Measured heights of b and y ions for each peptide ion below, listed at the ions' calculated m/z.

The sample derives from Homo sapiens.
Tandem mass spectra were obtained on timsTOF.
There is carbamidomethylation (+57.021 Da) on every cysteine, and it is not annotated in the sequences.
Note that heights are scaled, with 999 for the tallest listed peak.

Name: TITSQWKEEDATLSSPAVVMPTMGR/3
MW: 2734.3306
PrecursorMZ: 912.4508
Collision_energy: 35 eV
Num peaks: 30
445.7330 999 y8(2+)
529.7779 801 y10(2+)
531.2773 736 b5
561.2814 275 y5
573.2939 766 y11(2+)
609.7855 832 b10(2+)
616.8099 586 y12(2+)
645.3041 275 b11(2+)
692.3218 951 y6
695.8279 425 b12(2+)
717.3566 347 b6
723.8758 275 y14(2+)
752.3699 562 b13(2+)
791.3903 712 y7
795.8859 281 b14(2+)
839.4020 275 b15(2+)
887.9283 449 b16(2+)
890.4587 592 y8
923.4469 473 b17(2+)
961.4958 413 y9
972.9811 389 b18(2+)
1022.5153 449 b19(2+)
1058.5486 502 y10
1088.0355 431 b20(2+)
1145.5806 287 y11
1232.6125 287 y12
1281.1167 299 b24(2+)
1289.6008 383 b11
1503.7325 221 b13
1677.7966 461 b15

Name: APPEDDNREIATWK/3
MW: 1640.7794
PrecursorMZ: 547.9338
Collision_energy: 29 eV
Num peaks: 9
333.1921 183 y2
434.2398 219 y3
505.2769 190 y4
509.2774 257 y8(2+)
569.2622 230 b10(2+)
655.3046 235 b12(2+)
737.3521 999 y12(2+)
748.3442 331 b13(2+)
1024.4330 137 b9

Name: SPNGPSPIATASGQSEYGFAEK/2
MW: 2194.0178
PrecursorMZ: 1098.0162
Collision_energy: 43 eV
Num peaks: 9
347.1925 999 y3
356.1565 560 b4
540.2413 575 b6
750.3781 363 b8
821.4152 666 b9
930.4203 356 y8
1080.5320 250 b12
1202.5323 462 y11
1374.6172 469 y13

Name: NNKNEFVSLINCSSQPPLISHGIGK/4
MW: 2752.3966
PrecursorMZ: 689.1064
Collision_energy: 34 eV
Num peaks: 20
374.2398 465 y4
471.2310 479 b4
509.8058 472 y10(2+)
580.3090 999 b10(2+)
598.3307 825 y6
600.2736 562 b5
711.4148 652 y7
740.8824 631 y14(2+)
747.3420 458 b6
824.4988 284 y8
846.4105 229 b7
854.4460 950 y16(2+)
910.9880 603 y17(2+)
921.5516 354 y9
933.4424 825 b8
954.5040 548 y18(2+)
1018.6044 736 y10
1046.5265 583 b9
1146.6630 347 y11
1233.6949 257 y12

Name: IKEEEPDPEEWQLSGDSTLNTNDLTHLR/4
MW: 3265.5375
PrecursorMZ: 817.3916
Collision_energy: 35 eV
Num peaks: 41
288.2030 171 y2
371.2289 328 b3
425.2619 186 y3
469.7269 597 b8(2+)
485.2592 242 y8(2+)
500.2715 328 b4
526.3096 231 y4
542.2807 540 y9(2+)
598.7695 481 b10(2+)
598.8228 343 y10(2+)
629.3141 675 b5
639.3937 253 y5
649.3466 365 y11(2+)
691.8091 380 b11(2+)
692.8626 365 y12(2+)
726.3668 257 b6
750.3761 455 y13(2+)
754.4206 209 y6
755.8384 354 b12(2+)
778.8868 652 y14(2+)
812.3805 242 b13(2+)
822.4028 805 y15(2+)
841.3938 227 b7
855.8965 354 b14(2+)
868.4636 134 y7
878.9448 999 y16(2+)
884.4072 365 b15(2+)
941.9207 444 b16(2+)
942.9741 522 y17(2+)
969.5112 522 y8
985.4367 104 b17(2+)
1036.0138 257 y18(2+)
1067.4891 231 b9
1083.5542 388 y9
1092.5026 276 b19(2+)
1100.5350 358 y19(2+)
1196.5317 246 b10
1196.6382 224 y10
1200.0479 231 b21(2+)
1382.6111 272 b11
1510.6697 93 b12

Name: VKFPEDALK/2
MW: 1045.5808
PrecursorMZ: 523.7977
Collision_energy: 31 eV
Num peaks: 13
228.1707 314 b2
260.1969 156 y2
331.2340 196 y3
375.2391 148 b3
446.2609 160 y4
575.3035 129 y5
601.3344 204 b5
672.3563 999 y6
716.3614 216 b6
787.3985 73 b7
819.4247 728 y7
900.4825 144 b8
947.5197 139 y8

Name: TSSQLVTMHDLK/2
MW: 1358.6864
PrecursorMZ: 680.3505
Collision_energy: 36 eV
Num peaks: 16
260.1969 306 y2
375.2238 478 y3
404.1776 229 b4
512.2827 454 y4
517.2617 617 b5
616.3301 378 b6
643.3232 607 y5
744.3709 941 y6
843.4393 999 y7
956.5234 282 y8
985.4772 296 b9
1084.5819 344 y9
1100.5040 354 b10
1171.6140 201 y10
1213.5881 387 b11
1258.6460 263 y11